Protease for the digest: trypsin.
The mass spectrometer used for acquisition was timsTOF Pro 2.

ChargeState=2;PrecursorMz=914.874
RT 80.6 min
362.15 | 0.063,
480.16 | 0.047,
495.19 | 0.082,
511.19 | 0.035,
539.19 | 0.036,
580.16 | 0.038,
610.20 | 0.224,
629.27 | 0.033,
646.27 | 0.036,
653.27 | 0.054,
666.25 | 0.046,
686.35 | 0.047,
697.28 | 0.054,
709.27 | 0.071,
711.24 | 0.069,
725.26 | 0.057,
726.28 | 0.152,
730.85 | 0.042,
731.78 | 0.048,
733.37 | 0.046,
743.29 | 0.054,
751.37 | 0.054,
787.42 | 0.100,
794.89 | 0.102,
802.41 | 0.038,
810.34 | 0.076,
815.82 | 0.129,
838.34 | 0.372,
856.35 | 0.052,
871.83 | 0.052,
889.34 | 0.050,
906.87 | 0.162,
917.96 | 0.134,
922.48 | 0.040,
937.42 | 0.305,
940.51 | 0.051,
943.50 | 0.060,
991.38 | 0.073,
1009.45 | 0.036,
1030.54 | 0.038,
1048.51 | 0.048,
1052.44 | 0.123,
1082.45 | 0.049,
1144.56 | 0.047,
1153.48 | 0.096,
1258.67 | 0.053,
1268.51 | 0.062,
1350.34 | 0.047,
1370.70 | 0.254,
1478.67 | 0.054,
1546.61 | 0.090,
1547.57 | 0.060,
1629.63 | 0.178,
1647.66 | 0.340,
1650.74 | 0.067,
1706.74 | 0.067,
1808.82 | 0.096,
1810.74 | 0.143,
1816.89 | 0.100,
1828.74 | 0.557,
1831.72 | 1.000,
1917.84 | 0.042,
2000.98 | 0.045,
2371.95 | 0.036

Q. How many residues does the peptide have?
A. Peptide length = 15 residues.

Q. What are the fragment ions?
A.
m/z 511.19: a5
m/z 539.19: b5
m/z 725.26: b6
m/z 815.82: b14-NH3++
m/z 838.34: b7
m/z 937.42: b8
m/z 991.38: y8
m/z 1052.44: b9
m/z 1153.48: b10
m/z 1268.51: b11
m/z 1546.61: b13
m/z 1629.63: b14-H2O
m/z 1647.66: b14

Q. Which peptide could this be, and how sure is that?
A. {"GNDDHWIVDTDYDTY": 0.99}

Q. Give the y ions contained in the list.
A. y8.

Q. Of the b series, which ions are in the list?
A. b5, b6, b7, b8, b9, b10, b11, b13 and b14.